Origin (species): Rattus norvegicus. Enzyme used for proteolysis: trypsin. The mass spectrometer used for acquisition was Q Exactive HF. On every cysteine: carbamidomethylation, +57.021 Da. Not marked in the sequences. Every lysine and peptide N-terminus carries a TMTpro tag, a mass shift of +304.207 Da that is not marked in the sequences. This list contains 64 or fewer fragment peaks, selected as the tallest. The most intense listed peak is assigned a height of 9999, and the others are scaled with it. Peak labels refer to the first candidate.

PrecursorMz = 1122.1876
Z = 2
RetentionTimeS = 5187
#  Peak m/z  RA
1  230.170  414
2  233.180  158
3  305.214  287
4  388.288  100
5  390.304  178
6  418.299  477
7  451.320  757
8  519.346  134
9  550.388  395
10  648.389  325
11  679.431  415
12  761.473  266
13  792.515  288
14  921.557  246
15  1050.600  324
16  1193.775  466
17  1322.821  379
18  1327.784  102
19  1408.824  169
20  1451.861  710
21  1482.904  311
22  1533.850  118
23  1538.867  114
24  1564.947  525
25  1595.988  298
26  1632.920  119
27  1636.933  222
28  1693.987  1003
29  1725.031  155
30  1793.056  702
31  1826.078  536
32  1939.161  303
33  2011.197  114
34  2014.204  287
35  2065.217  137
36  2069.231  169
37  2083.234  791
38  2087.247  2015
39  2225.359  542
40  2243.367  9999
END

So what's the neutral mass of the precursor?
Neutral mass = 2 × (m/z − 1.00728) = 2242.361 Da.

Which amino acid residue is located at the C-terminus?
Residue: lysine (K).

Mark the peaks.
451.320: y1 | 550.388: y2 | 679.431: y3 | 792.515: y4 | 921.557: y5 | 1050.600: y6 | 1482.904: y7 | 1595.988: y8 | 1725.031: y9 | 1826.078: y10 | 418.299: b1 | 519.346: b2 | 648.389: b3 | 761.473: b4 | 1193.775: b5 | 1322.821: b6 | 1451.861: b7 | 1564.947: b8 | 1693.987: b9 | 1793.056: b10 | 390.304: a1 | 2243.367: precursor | 305.214: tag ion

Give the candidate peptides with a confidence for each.
ITELKEEIEVK (almost certain, 99%)

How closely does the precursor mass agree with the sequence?
The error is 0.0 ppm, given a calculated m/z of 1122.1876.

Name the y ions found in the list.
y1, y2, y3, y4, y5, y6, y7, y8, y9 and y10.

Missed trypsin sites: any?
Total missed: 1 (after K5).

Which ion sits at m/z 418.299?
The peak at m/z 418.299 is assigned to b1, which represents the first residue (I), charge 1+.